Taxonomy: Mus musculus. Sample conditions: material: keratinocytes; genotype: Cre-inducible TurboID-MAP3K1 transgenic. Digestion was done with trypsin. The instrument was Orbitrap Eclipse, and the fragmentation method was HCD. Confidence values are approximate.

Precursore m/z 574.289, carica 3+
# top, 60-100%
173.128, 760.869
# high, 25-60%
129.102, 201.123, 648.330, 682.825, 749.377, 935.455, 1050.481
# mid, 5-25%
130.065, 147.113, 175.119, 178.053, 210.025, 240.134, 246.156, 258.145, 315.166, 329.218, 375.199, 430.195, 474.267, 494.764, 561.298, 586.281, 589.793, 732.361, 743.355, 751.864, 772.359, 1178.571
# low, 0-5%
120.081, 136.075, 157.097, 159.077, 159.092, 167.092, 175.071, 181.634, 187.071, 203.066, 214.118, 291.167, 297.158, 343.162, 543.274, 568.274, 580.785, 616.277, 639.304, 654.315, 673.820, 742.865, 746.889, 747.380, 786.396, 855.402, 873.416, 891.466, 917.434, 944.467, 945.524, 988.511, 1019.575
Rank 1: SLGVGEKDWTSSVEAR (99%)
Mods: none; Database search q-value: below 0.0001; Protein match: 182 kDa tankyrase-1-binding protein (Tnks1bp1, P58871); Location: 1212-1227; Organism: Mus musculus
Peak identities: 129.102 = int(GV-CO); 157.097 = int(GV); 159.077 = int(GE-CO); 159.092 = immonium W; 173.128 = a2; 175.071 = int(SS); 175.119 = y1; 187.071 = int(GE); 201.123 = b2; 214.118 = int(GVG); 240.134 = b3-H2O; 246.156 = y2; 258.145 = b3; 297.158 = int(GEK-H2O); 315.166 = int(GEK); 343.162 = int(GVGE); 375.199 = y3; 430.195 = int(GEKD); 474.267 = y4; 543.274 = b6; 561.298 = y5; 580.785 = b11²⁺; 589.793 = y10²⁺; 648.330 = y6; 654.315 = y11²⁺; 682.825 = y12²⁺; 732.361 = y13²⁺; 749.377 = y7; 751.864 = y14-H2O²⁺; 760.869 = y14²⁺; 786.396 = b8; 935.455 = y8; 1050.481 = y9; 1178.571 = y10